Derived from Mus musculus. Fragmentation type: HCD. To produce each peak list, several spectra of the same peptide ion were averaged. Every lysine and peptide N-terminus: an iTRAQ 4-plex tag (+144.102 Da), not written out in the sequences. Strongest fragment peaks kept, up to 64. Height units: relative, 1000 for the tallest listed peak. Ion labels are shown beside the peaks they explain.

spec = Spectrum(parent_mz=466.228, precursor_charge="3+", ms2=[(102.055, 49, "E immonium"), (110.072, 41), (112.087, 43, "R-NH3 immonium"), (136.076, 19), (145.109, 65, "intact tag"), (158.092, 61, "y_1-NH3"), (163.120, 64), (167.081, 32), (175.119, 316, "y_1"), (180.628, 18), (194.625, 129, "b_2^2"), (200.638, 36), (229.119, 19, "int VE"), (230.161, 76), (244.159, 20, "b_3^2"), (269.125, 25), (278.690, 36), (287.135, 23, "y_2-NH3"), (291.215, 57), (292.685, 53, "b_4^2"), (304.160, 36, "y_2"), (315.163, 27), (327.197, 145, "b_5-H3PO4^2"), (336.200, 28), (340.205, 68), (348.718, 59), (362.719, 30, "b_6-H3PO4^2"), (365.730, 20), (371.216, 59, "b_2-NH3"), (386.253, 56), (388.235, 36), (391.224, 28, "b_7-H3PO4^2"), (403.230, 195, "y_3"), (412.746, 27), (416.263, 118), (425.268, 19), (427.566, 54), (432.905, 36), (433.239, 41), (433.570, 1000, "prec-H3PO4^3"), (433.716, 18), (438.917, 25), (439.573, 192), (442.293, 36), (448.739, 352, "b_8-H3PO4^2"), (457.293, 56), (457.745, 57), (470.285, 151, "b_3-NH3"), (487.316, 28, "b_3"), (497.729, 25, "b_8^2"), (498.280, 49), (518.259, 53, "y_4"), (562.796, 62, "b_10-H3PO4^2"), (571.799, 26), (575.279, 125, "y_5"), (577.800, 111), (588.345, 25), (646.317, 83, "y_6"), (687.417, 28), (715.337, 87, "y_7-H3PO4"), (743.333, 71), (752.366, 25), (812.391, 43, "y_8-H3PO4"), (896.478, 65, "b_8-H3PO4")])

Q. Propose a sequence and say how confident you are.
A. SRVPS(+79.97)AGDVER
Assignment confidence: 99%

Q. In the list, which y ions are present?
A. y1, y2, y3, y4, y5 and y6.

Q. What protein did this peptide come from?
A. Mitochondrial import receptor subunit TOM34 (Tomm34, Q9CYG7), residues 182 to 192.